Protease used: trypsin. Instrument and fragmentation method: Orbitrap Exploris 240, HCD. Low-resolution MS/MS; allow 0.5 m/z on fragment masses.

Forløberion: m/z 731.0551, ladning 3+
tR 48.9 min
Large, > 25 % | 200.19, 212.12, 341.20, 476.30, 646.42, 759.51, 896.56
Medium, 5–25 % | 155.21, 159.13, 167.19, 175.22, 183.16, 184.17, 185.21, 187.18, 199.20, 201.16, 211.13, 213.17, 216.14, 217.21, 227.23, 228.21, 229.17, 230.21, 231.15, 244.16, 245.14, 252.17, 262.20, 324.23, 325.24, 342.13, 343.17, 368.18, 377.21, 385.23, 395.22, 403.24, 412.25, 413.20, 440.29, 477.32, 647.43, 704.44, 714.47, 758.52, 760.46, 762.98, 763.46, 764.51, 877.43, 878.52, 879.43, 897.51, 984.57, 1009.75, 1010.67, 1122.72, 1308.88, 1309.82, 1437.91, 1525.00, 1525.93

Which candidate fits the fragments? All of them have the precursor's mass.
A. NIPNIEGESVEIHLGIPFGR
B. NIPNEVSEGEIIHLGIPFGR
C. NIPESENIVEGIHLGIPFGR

NIPNEVSEGEIIHLGIPFGR, candidate B.

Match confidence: very strong, 98%
Annotated peaks: y1 (175.22); a2 (200.19); b2-NH3 (211.13); y4 (476.30); y4 isotope (477.32); y6 (646.42); y6 isotope (647.43); y7 (759.51); y7 isotope (760.46); y14++ (762.98); y16++ (877.43); y8 (896.56); y8 isotope (897.51); y10 (1122.72); y12 (1308.88); y12 isotope (1309.82); y13 (1437.91); y14 (1525.00); y14 isotope (1525.93)